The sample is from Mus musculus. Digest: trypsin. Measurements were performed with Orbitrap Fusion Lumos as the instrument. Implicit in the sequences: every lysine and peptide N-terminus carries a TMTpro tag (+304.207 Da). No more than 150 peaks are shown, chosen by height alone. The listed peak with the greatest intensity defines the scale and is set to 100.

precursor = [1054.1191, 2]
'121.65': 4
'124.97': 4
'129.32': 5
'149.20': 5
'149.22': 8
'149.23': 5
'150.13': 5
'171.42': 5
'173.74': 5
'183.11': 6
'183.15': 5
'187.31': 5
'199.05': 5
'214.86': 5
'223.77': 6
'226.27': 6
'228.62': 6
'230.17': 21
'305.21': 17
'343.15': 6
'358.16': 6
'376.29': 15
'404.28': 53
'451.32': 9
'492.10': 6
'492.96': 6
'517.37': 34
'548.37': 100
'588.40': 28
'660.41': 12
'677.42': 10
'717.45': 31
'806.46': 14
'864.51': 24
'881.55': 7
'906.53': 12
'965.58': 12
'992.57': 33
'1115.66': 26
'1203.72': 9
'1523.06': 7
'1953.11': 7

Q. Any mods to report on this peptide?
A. Nope.

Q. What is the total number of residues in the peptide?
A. Length: 13 residues.

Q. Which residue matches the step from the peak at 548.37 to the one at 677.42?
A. The observed gap, 129.05, agrees with the residue mass of glutamate (E), 129.04.

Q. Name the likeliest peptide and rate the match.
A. VLAEFQPLVEEPK
P(correct): 0.99
Not ruled out: nothing close

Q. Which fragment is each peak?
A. 305.21 cleaved tag, 376.29 a1, 404.28 b1, 451.32 y1, 517.37 b2, 548.37 y2, 588.40 b3, 677.42 y3, 717.45 b4, 806.46 y4, 864.51 b5, 992.57 b6, 1115.66 y7

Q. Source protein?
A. Albumin (Alb, P07724), residues 397 to 409.

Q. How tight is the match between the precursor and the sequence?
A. Using the theoretical m/z of 1054.1184, one obtains an error of +0.7 ppm.

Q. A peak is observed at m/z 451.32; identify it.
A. For m/z 451.32, the assignment is y1: the last residue (K), charge 1+.